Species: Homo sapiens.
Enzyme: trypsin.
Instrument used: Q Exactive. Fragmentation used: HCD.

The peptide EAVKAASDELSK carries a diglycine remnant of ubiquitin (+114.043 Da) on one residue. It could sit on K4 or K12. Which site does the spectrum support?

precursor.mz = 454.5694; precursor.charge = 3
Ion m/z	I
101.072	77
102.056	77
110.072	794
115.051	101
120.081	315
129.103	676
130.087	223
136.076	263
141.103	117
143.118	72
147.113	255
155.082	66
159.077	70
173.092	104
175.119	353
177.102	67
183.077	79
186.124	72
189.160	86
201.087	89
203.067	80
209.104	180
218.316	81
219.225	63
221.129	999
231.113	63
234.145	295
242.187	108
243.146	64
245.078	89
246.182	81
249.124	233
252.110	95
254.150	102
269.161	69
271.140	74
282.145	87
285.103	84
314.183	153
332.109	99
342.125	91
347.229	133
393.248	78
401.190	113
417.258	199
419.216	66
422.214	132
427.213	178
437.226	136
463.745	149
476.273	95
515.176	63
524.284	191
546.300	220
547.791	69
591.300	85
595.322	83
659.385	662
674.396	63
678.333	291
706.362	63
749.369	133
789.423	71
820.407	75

The modification sits at K4, so the peptide is EAVK[GG]AASDELSK. A fit to y1 at 147.113, y2 at 234.145 and y6 at 678.333 is obtained with K4 and not with K12.

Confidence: 99%
What each peak is:
m/z 102.056: a1
m/z 129.103: y1-H2O
m/z 130.087: y1-NH3
m/z 147.113: y1
m/z 173.092: a2
m/z 183.077: b2-H2O
m/z 201.087: b2
m/z 234.145: y2
m/z 282.145: b3-H2O
m/z 332.109: internal-SDE
m/z 347.229: y3
m/z 476.273: y4
m/z 524.284: b4-H2O
m/z 591.300: y5
m/z 595.322: b5-H2O
m/z 678.333: y6
m/z 749.369: y7
m/z 820.407: y8